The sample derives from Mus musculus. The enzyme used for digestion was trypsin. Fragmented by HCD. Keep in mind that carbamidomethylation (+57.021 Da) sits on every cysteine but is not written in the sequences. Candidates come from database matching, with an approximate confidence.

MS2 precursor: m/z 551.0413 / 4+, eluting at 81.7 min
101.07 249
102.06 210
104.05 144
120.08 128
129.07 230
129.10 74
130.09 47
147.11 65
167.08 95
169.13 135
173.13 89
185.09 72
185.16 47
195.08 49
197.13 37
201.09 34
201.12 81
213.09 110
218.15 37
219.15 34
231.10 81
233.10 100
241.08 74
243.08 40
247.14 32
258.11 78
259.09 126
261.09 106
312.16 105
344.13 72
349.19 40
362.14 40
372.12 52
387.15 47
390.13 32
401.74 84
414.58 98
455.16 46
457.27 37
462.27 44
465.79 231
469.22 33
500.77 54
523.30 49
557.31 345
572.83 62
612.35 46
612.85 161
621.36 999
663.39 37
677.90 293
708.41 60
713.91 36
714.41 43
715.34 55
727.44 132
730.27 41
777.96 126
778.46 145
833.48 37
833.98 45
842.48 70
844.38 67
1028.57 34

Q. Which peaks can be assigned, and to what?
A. y1 +K = 147.11, y8(2+) = 465.79, y9(2+) +D = 523.30, y10(2+) +V = 572.83, y11(2+) +P = 621.36, y11(3+) = 414.58, y12(2+) +I = 677.90, y13(2+) +V = 727.44, y14(2+) +T = 777.96, y15(2+) +E = 842.48, b2 +GA = 129.07, b3 +E = 258.11, b4 +E = 387.15, y1-H2O = 129.10, y1-NH3 = 130.09, y8-NH3(2+) = 457.27, y9-NH3 = 1028.57, y11-H2O(2+) = 612.35, y11-NH3(2+) = 612.85, y15-H2O(2+) = 833.48, b7-H2O = 730.27, a2 = 101.07, internal PV-CO = 169.13, internal TV-CO = 173.13, internal PV = 197.13, internal AE = 201.09, internal TV = 201.12, internal ET-H2O = 213.09, internal ET = 231.10, internal EM-CO = 233.10, internal EE-H2O = 241.08, internal EM-H2O = 243.08, internal EE = 259.09, internal EM = 261.09, internal PVD = 312.16, internal MET-H2O = 344.13, internal MET = 362.14, internal EEM-H2O = 372.12, internal EEM = 390.13, immonium E = 102.06, immonium M = 104.05, y14(2+) isotope = 778.46, y15-H2O(2+) isotope = 833.98

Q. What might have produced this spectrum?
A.
#1 GAEEMETVIPVDVMRRAGIK, firm